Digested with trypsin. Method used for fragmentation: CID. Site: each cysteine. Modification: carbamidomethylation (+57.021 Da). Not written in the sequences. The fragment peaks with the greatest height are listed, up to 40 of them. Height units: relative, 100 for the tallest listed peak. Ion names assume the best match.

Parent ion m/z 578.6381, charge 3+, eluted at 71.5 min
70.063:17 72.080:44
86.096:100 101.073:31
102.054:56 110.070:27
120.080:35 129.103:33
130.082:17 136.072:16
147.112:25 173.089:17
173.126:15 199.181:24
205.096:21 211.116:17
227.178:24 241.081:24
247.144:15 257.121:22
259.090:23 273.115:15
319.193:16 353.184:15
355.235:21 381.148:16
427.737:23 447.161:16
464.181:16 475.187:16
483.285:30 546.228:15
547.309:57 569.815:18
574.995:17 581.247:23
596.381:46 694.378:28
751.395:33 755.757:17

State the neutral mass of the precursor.
M = (m/z − 1.00728) × 3 = 1732.892 Da.

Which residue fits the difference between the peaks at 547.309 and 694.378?
The step is 147.069; phenylalanine (F) has residue mass 147.068 and matches it.

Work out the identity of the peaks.
147.112 → y1 +K
319.193 → y3 +TA
547.309 → y5 +VE
694.378 → y6 +F
751.395 → y7 +G
227.178 → b2 +LL
355.235 → b3 +Q
483.285 → b4 +Q
596.381 → b5 +L
129.103 → y1-H2O
199.181 → a2
205.096 → internal GF
247.144 → internal FV
72.080 → imm(V)
86.096 → imm(L/I)
102.054 → imm(E)
120.080 → imm(F)

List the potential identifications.
LLQQLEEEGFVETAK, 99%

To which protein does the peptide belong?
Small ribosomal subunit protein eS19 (rps19R, I3R5X7), residues 103 to 117.

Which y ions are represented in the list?
y1, y3, y5, y6 and y7.